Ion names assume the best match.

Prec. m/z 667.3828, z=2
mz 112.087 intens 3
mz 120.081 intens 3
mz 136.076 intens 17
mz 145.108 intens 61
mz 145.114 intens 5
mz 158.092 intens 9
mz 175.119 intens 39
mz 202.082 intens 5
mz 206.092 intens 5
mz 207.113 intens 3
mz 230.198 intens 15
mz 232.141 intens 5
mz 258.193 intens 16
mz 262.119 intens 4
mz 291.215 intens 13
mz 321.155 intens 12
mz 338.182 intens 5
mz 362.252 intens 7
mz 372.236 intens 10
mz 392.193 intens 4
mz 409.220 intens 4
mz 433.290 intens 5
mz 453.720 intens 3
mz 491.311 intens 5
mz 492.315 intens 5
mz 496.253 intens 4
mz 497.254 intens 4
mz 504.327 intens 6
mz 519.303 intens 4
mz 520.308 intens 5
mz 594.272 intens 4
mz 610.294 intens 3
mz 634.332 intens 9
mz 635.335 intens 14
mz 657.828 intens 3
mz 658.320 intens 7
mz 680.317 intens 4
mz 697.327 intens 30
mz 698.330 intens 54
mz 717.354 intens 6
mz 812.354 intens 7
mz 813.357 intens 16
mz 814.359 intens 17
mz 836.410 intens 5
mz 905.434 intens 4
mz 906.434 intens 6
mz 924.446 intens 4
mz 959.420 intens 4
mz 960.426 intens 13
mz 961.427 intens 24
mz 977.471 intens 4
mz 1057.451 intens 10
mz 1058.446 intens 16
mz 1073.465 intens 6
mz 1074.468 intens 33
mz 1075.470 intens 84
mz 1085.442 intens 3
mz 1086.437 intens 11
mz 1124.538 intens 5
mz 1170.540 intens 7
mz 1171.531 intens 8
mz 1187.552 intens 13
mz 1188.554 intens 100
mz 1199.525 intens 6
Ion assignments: 291.215: y1 +K[iTRAQ4plex], 362.252: y2 +A, 433.290: y3 +A, 504.327: y4 +A, 232.141: b1 +[iTRAQ4plex]-S, 717.354: b5, 145.108: whole tag
Candidate peptides:
  [iTRAQ4plex]-SLEENLAAAK[iTRAQ4plex] (fairly confident, 90%)
Modified residues: an iTRAQ 4-plex tag on the N-terminus and an iTRAQ 4-plex tag on K10
Elemental formula: C52[13C]6H100N14[15N]2O19
Calculated monoisotopic mass: 1332.7493 Da
Precursor mass error: +1.3 ppm
Explained intensity: 12%
Cleavages seen: 6 of 9
Protein: Leucine zipper transcription factor-like protein 1 (Lztfl1, Q9JHQ5)

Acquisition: The sample material stems from Mus musculus. Conditions of this sample: material: sperm; itraq mix: Cmtm4 knockout and wild type. Digestion: trypsin. Spectra were acquired on Q Exactive.